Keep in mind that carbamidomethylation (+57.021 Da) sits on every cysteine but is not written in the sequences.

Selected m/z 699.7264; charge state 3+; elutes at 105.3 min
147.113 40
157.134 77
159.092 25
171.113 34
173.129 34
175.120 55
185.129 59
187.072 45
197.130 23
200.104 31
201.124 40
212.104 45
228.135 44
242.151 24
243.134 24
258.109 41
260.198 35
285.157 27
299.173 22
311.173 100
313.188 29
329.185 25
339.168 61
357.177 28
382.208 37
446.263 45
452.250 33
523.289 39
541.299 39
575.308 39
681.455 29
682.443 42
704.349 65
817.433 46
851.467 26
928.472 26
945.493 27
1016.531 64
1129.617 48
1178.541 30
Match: EGAVLAVQTVIAQIEEGEIK
Match probability: 90%
Modified residues: none
Elemental formula: C92H157N23O32
Precursor error: +9.9 ppm
Intensity explained: 74%
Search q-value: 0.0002
Measured neutral mass: 2096.157 Da
Order taken from the database: E1-G2, L5-A6, V7-V10, G17-E18
Explained peaks:
147.113 40 y1
157.134 77 int LA-CO
159.092 25 unassigned
171.113 34 int AV
173.129 34 int TV-CO
175.120 55 unassigned
185.129 59 int LA
187.072 45 b2
197.130 23 unassigned
200.104 31 int AQ
201.124 40 int TV
212.104 45 unassigned
228.135 44 int VQ
242.151 24 int QI
243.134 24 int IE
258.109 41 b3
260.198 35 y2
285.157 27 unassigned
299.173 22 int AVQ
311.173 100 unassigned
313.188 29 int IAQ
329.185 25 a4
339.168 61 b4-H2O
357.177 28 b4
382.208 37 unassigned
446.263 45 y4
452.250 33 b5-H2O
523.289 39 b6-H2O
541.299 39 b6
575.308 39 y5
681.455 29 unassigned
682.443 42 unassigned
704.349 65 y6
817.433 46 y7
851.467 26 b9-H2O
928.472 26 y8-NH3
945.493 27 y8
1016.531 64 y9
1129.617 48 y10
1178.541 30 unassigned

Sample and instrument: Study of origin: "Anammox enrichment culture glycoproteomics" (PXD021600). Organisms in this study: Candidatus Kuenenia stuttgartensis and Candidatus Brocadia sapporoensis. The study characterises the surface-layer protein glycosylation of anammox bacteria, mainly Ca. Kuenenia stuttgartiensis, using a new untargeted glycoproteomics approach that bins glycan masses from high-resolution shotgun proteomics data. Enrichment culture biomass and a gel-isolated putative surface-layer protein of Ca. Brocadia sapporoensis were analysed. Experimental condition: material: enrichment culture biomass. Digestion: trypsin. Instrument and fragmentation method: Q Exactive, HCD.